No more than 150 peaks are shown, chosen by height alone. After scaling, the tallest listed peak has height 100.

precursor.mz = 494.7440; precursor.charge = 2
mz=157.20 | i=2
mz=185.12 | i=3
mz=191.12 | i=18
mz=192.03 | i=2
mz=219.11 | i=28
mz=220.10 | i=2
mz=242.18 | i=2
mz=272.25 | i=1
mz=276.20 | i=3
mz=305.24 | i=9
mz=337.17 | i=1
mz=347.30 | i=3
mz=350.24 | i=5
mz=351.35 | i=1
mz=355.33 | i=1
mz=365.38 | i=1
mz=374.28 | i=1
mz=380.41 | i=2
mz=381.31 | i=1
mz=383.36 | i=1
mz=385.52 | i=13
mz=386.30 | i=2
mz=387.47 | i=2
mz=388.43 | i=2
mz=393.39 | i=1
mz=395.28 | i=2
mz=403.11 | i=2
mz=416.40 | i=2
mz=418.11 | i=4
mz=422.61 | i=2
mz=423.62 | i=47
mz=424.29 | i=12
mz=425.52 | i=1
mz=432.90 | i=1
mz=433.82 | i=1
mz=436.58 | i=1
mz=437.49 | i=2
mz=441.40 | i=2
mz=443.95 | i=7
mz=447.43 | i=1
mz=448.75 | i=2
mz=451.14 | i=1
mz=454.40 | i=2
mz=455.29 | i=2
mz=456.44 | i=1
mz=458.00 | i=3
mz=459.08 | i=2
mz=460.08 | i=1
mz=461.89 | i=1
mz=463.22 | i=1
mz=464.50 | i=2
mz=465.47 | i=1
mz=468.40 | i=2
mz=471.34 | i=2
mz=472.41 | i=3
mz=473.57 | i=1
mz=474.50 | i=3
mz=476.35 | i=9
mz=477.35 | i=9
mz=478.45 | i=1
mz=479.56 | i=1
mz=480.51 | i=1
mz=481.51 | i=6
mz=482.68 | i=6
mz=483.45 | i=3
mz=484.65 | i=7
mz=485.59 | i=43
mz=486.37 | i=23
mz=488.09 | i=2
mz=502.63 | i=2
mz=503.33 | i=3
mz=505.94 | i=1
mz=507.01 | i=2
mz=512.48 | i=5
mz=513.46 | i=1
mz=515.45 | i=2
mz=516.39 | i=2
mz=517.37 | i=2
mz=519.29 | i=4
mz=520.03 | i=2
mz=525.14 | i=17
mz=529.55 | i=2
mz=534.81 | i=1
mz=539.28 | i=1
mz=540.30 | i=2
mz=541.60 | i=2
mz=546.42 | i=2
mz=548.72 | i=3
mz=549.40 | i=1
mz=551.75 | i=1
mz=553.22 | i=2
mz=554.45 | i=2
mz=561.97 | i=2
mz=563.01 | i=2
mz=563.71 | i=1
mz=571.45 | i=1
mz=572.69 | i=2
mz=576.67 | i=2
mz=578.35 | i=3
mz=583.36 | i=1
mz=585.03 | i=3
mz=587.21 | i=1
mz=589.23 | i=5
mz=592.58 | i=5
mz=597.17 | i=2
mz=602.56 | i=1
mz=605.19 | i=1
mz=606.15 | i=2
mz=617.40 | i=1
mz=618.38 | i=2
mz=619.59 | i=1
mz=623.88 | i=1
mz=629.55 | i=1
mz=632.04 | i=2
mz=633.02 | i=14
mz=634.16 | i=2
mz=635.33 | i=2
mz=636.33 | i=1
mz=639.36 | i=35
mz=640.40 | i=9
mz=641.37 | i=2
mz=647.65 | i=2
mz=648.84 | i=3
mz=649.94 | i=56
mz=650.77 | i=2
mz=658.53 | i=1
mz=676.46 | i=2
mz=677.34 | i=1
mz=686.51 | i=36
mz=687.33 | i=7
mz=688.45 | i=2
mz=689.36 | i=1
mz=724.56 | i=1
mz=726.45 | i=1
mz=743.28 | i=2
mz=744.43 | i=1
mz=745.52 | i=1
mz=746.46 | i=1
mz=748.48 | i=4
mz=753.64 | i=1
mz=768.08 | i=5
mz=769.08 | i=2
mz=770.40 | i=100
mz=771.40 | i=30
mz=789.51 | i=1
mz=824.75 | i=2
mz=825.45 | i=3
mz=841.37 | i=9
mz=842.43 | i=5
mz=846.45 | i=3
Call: FAMYETVK - confident, 99%
Molecular formula: C46H69N9O13S
Theoretical neutral mass: 987.4736 Da
Error: -0.1 ppm
Neutral mass: 987.473 Da
Peaks accounted for:
a2	191.12
b2	219.11
y3	347.30
b3	350.24
b3 13C	351.35
y4	476.35
prec-18^2	485.59
y5	639.36
y5 13C	640.40
y6	770.40
y6 13C	771.40
y7	841.37
b7	842.43

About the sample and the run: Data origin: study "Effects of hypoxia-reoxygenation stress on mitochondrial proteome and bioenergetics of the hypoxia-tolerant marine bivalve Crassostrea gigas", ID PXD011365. Organism(s): Magallana gigas. Experimental condition: material: gill mitochondria; extract: phosphoprotein-enriched mitochondrial proteins. Protease used: trypsin. The fragmentation method was CID. Fragment masses are of low resolution, good to about 0.5 m/z.